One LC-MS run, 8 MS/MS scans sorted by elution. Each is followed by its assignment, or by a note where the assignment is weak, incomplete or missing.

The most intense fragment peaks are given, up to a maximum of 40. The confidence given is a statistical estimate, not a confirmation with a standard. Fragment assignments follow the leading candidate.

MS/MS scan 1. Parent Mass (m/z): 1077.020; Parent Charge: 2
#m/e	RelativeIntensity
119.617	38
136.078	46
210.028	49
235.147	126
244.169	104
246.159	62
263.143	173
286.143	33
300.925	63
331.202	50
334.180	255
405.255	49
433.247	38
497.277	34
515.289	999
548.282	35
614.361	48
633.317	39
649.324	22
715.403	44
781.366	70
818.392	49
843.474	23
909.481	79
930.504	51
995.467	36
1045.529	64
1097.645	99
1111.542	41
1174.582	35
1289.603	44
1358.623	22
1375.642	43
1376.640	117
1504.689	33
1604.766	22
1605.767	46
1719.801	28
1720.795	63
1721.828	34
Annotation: 136.078 [immonium Y], 235.147 [a2], 244.169 [y2], 263.143 [b2], 286.143 [internal-AVD], 331.202 [y3], 334.180 [b3], 405.255 [a4], 433.247 [b4], 497.277 [y5-H2O], 515.289 [y5], 548.282 [b5], 614.361 [y6], 649.324 [b6], 715.403 [y7], 843.474 [y8], 930.504 [y9], 995.467 [y19²⁺], 1045.529 [y10], 1174.582 [y11], 1289.603 [y12], 1358.623 [y13-H2O], 1376.640 [y13], 1504.689 [y14], 1605.767 [y15], 1720.795 [y16]
Likeliest peptide: YVAVDTQSDEN(+0.98)SQTVPSSPK
Conf.: 0.90
Explained intensity: 78%

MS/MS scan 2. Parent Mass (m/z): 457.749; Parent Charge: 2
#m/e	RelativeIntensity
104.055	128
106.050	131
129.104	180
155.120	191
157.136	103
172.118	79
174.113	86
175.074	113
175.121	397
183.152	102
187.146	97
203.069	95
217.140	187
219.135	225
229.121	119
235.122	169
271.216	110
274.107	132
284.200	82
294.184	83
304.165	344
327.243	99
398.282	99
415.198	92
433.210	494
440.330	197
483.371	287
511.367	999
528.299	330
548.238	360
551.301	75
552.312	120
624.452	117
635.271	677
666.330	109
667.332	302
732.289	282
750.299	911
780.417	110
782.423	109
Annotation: none made
Likeliest peptide: no reliable match

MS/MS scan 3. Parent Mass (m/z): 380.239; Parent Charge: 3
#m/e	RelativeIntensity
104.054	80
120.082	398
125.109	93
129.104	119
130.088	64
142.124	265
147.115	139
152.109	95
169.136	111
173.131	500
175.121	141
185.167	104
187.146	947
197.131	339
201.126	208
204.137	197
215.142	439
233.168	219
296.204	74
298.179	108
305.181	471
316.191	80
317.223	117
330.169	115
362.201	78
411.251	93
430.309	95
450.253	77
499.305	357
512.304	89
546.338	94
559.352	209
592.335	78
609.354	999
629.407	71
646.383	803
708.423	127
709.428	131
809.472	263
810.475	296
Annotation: 173.131 [internal-TV-CO], 175.121 [y1], 187.146 [a2], 197.131 [b2-H2O], 201.126 [internal-TV], 215.142 [b2], 298.179 [internal-TVP], 305.181 [y5²⁺], 316.191 [internal-TIT], 411.251 [y3], 512.304 [y4], 609.354 [y5], 708.423 [y6], 709.428 [y6+i], 809.472 [y7], 810.475 [y7+i]
Likeliest peptide: LTITVPTHVR as its M+2 isotope
Conf.: 0.99
Explained intensity: 56%
Species: Leuconostoc gelidum

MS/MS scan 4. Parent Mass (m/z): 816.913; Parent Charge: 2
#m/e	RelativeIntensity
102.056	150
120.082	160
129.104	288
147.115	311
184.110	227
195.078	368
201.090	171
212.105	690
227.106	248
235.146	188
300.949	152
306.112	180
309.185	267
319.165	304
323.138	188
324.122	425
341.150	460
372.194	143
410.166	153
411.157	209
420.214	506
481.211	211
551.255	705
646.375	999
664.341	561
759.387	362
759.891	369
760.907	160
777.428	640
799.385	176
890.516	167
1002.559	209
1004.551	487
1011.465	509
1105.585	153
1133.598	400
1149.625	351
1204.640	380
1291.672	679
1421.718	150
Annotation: 102.056 [immonium E], 129.104 [y1-H2O], 147.115 [y1], 184.110 [a2], 195.078 [b2-NH3], 201.090 [internal-AE], 212.105 [b2], 227.106 [internal-PE], 319.165 [y3], 323.138 [b3-H2O], 324.122 [b3-NH3], 341.150 [b3], 411.157 [b4-NH3], 420.214 [y4], 481.211 [b5-H2O], 551.255 [y5], 664.341 [y6], 759.387 [y14²⁺], 759.891 [y14²⁺+i], 777.428 [y7], 890.516 [y8], 1004.551 [y9], 1133.598 [y10], 1204.640 [y11], 1291.672 [y12]
Likeliest peptide: NPESAENIIIMTGDK as its M+1 isotope
Conf.: 0.99
Explained intensity: 71%
Species: Leuconostoc gelidum

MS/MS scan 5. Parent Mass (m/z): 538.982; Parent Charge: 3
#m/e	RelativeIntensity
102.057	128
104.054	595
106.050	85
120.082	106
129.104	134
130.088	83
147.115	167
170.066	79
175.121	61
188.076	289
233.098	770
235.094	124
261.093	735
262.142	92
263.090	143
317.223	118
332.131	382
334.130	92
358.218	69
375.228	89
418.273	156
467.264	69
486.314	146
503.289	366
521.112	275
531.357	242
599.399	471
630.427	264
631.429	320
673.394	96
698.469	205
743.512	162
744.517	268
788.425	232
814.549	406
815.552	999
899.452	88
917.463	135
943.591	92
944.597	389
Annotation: 102.057 [immonium E], 120.082 [immonium F], 129.104 [y1-H2O], 130.088 [y1-NH3], 147.115 [y1], 262.142 [y2], 358.218 [internal-PLF], 375.228 [y3], 486.314 [b4], 503.289 [y5], 599.399 [b5], 673.394 [y7], 698.469 [b6], 788.425 [y8], 899.452 [y9-H2O], 917.463 [y9]
Likeliest peptide: KPLFIVEN(+0.98)GLGALDK
Conf.: 0.99
Explained intensity: 27%

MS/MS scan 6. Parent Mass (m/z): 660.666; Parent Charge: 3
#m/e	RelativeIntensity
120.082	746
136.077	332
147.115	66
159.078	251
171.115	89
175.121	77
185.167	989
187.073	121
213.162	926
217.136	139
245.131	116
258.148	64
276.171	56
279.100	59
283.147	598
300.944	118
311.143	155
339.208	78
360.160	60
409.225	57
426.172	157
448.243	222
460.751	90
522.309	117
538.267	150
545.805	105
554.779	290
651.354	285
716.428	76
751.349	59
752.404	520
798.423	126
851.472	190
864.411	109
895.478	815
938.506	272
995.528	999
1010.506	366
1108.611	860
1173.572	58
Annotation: none made
Likeliest peptide: no confident match

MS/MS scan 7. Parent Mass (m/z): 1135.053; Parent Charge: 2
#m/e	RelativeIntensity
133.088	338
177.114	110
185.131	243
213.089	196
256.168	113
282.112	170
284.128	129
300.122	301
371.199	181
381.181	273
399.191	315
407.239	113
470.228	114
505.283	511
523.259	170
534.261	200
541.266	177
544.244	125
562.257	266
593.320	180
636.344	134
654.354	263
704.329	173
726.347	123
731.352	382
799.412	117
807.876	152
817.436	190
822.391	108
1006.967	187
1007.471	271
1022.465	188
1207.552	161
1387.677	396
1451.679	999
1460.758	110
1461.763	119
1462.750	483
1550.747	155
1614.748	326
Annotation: 185.131 [b2], 256.168 [b3], 282.112 [internal-PDS-H2O], 284.128 [internal-APD], 300.122 [internal-PDS], 399.191 [internal-PDSV], 407.239 [y3], 562.257 [internal-PDSVY], 593.320 [y4], 636.344 [b7-H2O], 654.354 [b7], 726.347 [y12²⁺], 799.412 [b8-H2O], 807.876 [y13²⁺], 822.391 [y6], 1006.967 [y17²⁺], 1007.471 [y17²⁺+i], 1022.465 [y8], 1207.552 [y10], 1387.677 [y12-CH4SO], 1451.679 [y12], 1550.747 [y13-CH4SO], 1614.748 [y13]
Likeliest peptide: IAAPDSVYPFGQAENDWM(+15.99)IK as its M+1 isotope
Conf.: 0.90
Explained intensity: 58%

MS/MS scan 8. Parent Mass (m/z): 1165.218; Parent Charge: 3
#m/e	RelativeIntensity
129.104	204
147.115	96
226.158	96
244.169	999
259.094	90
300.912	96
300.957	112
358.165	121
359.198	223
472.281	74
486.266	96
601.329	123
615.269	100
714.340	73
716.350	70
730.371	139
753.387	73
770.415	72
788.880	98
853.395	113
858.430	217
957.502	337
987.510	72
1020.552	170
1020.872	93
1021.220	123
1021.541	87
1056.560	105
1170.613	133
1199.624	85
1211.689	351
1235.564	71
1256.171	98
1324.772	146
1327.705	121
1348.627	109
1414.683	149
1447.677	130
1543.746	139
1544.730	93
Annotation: 129.104 [y1-H2O], 147.115 [y1], 226.158 [y2-H2O], 244.169 [y2], 259.094 [internal-EE], 358.165 [internal-VEE], 359.198 [y3], 472.281 [y4], 486.266 [b4], 601.329 [y5], 716.350 [b6], 730.371 [y6], 788.880 [b14²⁺], 853.395 [b15²⁺], 858.430 [y7], 957.502 [y8], 1056.560 [y9], 1170.613 [y10], 1348.627 [b12], 1414.683 [y12], 1447.677 [b13], 1543.746 [y13]
Likeliest peptide: DEKITEDSDTTLVEEMIEDENVVQEEIDPK as its M+1 isotope
Conf.: 0.99
Explained intensity: 65%
Species: Leuconostoc gelidum

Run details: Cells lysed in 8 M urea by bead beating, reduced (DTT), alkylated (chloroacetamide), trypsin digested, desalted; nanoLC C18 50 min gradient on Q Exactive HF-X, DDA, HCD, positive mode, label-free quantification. Conditions of this sample: material: bacterial cells; medium: meat simulation medium; time: exponential growth phase. The digesting enzyme was trypsin. Run on Q Exactive HF-X, fragmented with HCD.